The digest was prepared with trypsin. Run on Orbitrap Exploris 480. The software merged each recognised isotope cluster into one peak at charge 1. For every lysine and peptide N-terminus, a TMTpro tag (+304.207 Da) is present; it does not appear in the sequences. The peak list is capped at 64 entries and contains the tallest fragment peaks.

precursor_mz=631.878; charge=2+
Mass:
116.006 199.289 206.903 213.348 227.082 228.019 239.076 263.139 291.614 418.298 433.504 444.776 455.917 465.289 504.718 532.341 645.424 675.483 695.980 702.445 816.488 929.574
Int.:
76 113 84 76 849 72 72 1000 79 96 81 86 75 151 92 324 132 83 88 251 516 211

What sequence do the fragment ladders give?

Precursor m/z 631.878 at 2+ works out to 1261.741 Da neutral mass.

Here is the b series, read from the N-terminus and starting from a proton (1.007):
b1 418.298: +417.291 = L/I with the terminal +304.21
b2 532.341: +114.043 = N
b3 645.424: +113.083 = L/I
b4 702.445: +57.021 = G
b5 816.488: +114.043 = N
b6 929.574: +113.086 = L/I
Mass difference, last b ion to MH+ minus H2O: 315.16 = residues left unassigned

These singly charged ions give only part of the sequence: LNLGNL{315.16}. Any L could be I.

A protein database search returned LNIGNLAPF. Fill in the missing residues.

The gap of 315.16 is APF, calculated 315.158.
The whole peptide comes to 1261.736 Da, against 1261.741 measured.

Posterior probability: 0.99
Peaks accounted for: y2 263.139, b1 418.298, b2 532.341, b3 645.424, b4 702.445, b5 816.488, b6 929.574